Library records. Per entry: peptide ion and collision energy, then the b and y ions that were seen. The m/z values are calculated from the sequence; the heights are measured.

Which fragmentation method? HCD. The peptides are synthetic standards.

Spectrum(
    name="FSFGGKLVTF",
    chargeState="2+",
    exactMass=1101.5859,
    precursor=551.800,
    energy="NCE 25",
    peaks={
    166.086: (54, "y1"),
    235.108: (65, "b2"),
    267.134: (65, "y2"),
    366.202: (1, "y3"),
    382.176: (2, "b3"),
    418.737: (1, "b8++"),
    434.750: (35, "y8++"),
    439.198: (4, "b4"),
    469.261: (11, "b9++"),
    478.266: (5, "y9++"),
    479.286: (2, "y4"),
    607.381: (3, "y5"),
    624.314: (5, "b6"),
    664.403: (17, "y6"),
    721.424: (69, "y7"),
    737.398: (11, "b7"),
    836.466: (62, "b8"),
    868.493: (100, "y8"),
    937.514: (39, "b9"),
    955.525: (38, "y9")
}
)

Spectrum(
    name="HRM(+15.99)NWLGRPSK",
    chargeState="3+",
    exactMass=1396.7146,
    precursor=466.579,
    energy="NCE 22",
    peaks={
    147.113: (6, "y1"),
    278.126: (5, "b4++"),
    294.167: (4, "b2"),
    329.206: (7, "y6++"),
    331.198: (5, "y3"),
    371.166: (73, "b5++"),
    422.245: (4, "y7++"),
    427.708: (94, "b6++"),
    534.269: (6, "b8++"),
    544.320: (100, "y5"),
    552.785: (11, "y9++"),
    555.246: (6, "b4"),
    626.312: (10, "b10++"),
    630.835: (15, "y10++"),
    657.404: (49, "y6"),
    843.484: (5, "y7")
}
)

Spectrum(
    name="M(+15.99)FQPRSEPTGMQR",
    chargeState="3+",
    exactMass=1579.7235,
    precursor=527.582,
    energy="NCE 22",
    peaks={
    175.119: (10, "y1"),
    295.111: (15, "b2"),
    345.174: (37, "y6++"),
    423.170: (22, "b3"),
    446.703: (37, "b7++"),
    491.239: (22, "y4"),
    545.753: (5, "b9++"),
    579.788: (100, "y10++"),
    592.287: (5, "y5"),
    643.817: (65, "y11++"),
    689.340: (31, "y6"),
    703.813: (5, "b12++"),
    717.351: (15, "y12++"),
    892.398: (12, "b7")
}
)

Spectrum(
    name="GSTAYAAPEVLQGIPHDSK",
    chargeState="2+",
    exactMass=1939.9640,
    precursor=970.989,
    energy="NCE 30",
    peaks={
    147.113: (7, "y1"),
    317.146: (9, "b4"),
    349.172: (5, "y3"),
    486.231: (7, "y4"),
    551.246: (8, "b6"),
    583.283: (100, "y5"),
    622.283: (13, "b7"),
    660.351: (5, "y12++"),
    695.870: (9, "y13++"),
    696.367: (7, "y6"),
    753.389: (18, "y7"),
    994.532: (12, "y9"),
    1093.600: (7, "y10"),
    1319.695: (90, "y12"),
    1390.733: (31, "y13"),
    1461.770: (19, "y14"),
    1624.833: (6, "y15")
}
)

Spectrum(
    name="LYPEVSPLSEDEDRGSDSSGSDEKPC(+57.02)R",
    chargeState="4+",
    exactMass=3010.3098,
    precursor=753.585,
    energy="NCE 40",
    peaks={
    175.119: (67, "y1"),
    277.155: (17, "b2"),
    280.652: (9, "y4++"),
    432.202: (100, "y3"),
    560.297: (44, "y4"),
    689.340: (63, "y5"),
    689.350: (63, "b6"),
    769.337: (39, "y14++"),
    774.996: (12, "y21+++"),
    804.367: (9, "y6"),
    891.371: (32, "y16++"),
    948.420: (13, "y8"),
    948.885: (20, "y17++"),
    1013.406: (14, "y18++"),
    1056.922: (82, "y19++"),
    1104.482: (17, "b21++"),
    1113.464: (34, "y20++"),
    1122.484: (33, "y10"),
    1161.991: (32, "y21++"),
    1161.996: (32, "b22++"),
    1205.507: (18, "y22++"),
    1255.041: (15, "y23++")
}
)